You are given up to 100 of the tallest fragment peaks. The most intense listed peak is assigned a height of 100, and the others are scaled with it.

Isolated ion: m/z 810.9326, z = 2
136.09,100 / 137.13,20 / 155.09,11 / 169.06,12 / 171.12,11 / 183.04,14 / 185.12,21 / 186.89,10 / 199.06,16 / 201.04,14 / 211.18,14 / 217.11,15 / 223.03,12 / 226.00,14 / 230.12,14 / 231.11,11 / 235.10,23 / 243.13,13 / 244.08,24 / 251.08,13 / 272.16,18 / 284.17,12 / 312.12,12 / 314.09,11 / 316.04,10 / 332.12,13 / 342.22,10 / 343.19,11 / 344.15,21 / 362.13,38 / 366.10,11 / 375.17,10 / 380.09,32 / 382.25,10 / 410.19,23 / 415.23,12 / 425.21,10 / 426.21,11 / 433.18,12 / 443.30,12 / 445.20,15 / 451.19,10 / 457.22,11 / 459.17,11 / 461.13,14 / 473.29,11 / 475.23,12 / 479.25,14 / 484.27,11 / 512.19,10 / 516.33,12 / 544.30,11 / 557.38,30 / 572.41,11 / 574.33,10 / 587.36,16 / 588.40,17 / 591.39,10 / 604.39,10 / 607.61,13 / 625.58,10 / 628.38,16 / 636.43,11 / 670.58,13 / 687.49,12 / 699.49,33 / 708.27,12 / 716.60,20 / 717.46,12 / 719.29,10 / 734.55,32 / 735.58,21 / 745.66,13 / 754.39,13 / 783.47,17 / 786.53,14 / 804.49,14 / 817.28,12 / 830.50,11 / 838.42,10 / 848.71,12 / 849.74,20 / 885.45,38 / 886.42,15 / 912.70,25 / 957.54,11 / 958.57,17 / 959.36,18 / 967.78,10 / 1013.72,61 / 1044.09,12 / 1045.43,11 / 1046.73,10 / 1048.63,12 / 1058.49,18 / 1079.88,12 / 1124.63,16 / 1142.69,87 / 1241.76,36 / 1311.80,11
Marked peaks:
mz,ion
155.09,y1 +K[+8.0142]
226.00,y2 +A
410.19,y4 +AL
557.38,y5 +F
670.58,y6 +I
783.47,y7 +L
912.70,y8 +E
1013.72,y9 +T
1142.69,y10 +E
1241.76,y11 +V
217.11,b2 +ES
380.09,b3 +Y
479.25,b4 +V
838.42,b7 +ETE
199.06,b2-H2O
362.13,b3-H2O
461.13,b4-H2O
451.19,a4
136.09,Imm-Y
Candidates:
  ESYVETELIFALAK[+8.0142]	99%
Mods: a heavy SILAC label on K14
Chemical formula: C69[13C]6H117N13[15N]2O24
Calculated monoisotopic mass: 1619.8538 Da
Share of listed intensity explained: 33%
Bond coverage: 11 of 13
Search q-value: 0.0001
From protein: Clathrin heavy chain 1 (CLTC, Q00610)
Position in protein: 1166-1179
Observed mass: 1619.851 Da
Stretches of unproven order: E1-S2, A11-L12

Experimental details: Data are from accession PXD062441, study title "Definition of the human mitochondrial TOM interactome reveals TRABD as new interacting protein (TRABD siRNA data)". Origin (species): Homo sapiens. Sample conditions: strain: HEK293 Flp-In T-REx; material: whole cell lysate; medium: SILAC DMEM high glucose with 10% dialyzed FBS; time: 72 h after siRNA transfection; silac mix: TRABD siRNA versus non-targeting siRNA. Protease: trypsin. For these measurements the instrument was Orbitrap Ascend and fragmentation was done by HCD. Low-resolution MS/MS; allow 0.5 m/z on fragment masses.